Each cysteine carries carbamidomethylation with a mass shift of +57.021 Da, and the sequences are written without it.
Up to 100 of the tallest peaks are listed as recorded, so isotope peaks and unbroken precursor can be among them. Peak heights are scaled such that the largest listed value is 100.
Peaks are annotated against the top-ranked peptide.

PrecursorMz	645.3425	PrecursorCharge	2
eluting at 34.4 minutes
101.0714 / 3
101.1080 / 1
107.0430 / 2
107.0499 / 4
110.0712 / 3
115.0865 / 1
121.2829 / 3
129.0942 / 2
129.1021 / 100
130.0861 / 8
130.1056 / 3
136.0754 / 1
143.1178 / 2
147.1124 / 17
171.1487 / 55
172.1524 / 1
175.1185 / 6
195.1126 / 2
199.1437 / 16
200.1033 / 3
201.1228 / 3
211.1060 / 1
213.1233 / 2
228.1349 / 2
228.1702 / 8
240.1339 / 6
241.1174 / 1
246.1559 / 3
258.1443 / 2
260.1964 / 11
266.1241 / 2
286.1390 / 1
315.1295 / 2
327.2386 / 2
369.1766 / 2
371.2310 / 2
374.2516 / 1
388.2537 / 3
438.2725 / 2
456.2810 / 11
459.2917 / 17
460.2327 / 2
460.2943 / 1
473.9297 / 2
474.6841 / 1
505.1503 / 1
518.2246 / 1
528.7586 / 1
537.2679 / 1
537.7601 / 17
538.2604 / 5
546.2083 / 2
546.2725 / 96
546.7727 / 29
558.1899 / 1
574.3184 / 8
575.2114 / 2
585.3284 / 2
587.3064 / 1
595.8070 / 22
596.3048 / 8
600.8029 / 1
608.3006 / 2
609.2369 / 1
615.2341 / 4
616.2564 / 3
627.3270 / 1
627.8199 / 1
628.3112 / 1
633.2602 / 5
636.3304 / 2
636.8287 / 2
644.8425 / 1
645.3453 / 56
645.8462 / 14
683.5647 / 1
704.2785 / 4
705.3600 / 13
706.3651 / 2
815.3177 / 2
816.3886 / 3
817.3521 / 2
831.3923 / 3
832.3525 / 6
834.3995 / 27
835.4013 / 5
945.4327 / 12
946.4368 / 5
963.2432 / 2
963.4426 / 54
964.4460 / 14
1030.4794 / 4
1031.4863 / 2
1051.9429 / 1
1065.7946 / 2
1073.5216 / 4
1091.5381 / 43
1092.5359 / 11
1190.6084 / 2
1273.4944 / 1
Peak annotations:
* 147.1124 = y1 +K
* 260.1964 = y2 +L
* 388.2537 = y3 +Q
* 459.2917 = y4 +A
* 574.3184 = y5 +D
* 705.3600 = y6 +M
* 834.3995 = y7 +E
* 963.4426 = y8 +E
* 1091.5381 = y9 +K
* 546.2725 = y9^2+
* 1190.6084 = y10 +V
* 595.8070 = y10^2+
* 199.1437 = b2 +VV
* 327.2386 = b3 +K
* 456.2810 = b4 +E
* 585.3284 = b5 +E
* 831.3923 = b7 +MD
* 1030.4794 = b9 +AQ
* 129.1021 = y1-18
* 130.0861 = y1-17
* 371.2310 = y3-17
* 816.3886 = y7-18
* 945.4327 = y8-18
* 1073.5216 = y9-18
* 537.2679 = y9-18^2+
* 537.7601 = y9-17^2+
* 438.2725 = b4-18
* 171.1487 = a2
* 636.3304 = p-18^2+
* 645.3453 = p^2+
* 200.1033 = internal AQ
* 228.1702 = internal VK
* 240.1339 = internal KE-18
* 258.1443 = internal KE
* 315.1295 = internal DAQ
* 518.2246 = internal KEEM
* 101.0714 = imm. Q
* 101.1080 = imm. K
* 130.1056 = y1-18 13C
* 172.1524 = a2 13C
* 460.2943 = y4 13C
* 538.2604 = y9-17^2+ 13C
* 546.7727 = y9^2+ 13C
* 596.3048 = y10^2+ 13C
* 636.8287 = p-18^2+ 13C
* 645.8462 = p^2+ 13C
* 706.3651 = y6 13C
* 835.4013 = y7 13C
* 946.4368 = y8-18 13C
* 964.4460 = y8 13C
* 1031.4863 = b9 13C
* 1092.5359 = y9 13C
Leading candidate: VVKEEMDAQLK
Est. probability: 0.99
Other candidates: none found
Modifications: none; Calculated monoisotopic mass: 1288.6697 Da; Mass error: +0.6 ppm; Share of listed intensity explained: 88%; Bonds covered: 10 of 10; Measured neutral mass: 1288.670 Da; Order not shown by the fragments: none

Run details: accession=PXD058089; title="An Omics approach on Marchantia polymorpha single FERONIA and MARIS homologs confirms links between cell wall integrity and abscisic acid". Origin (species): Marchantia polymorpha. Sample conditions: run type: fraction series; material: thallus with rhizoids; pooled conditions: Tak-1, Tak-2, Mpfer-1, Mpmri-1; extract: strong cation exchange fractionation; fraction: SCX fraction 7. Peptides were generated by digestion with trypsin. Instrument: Q Exactive Plus; fragmentation: HCD.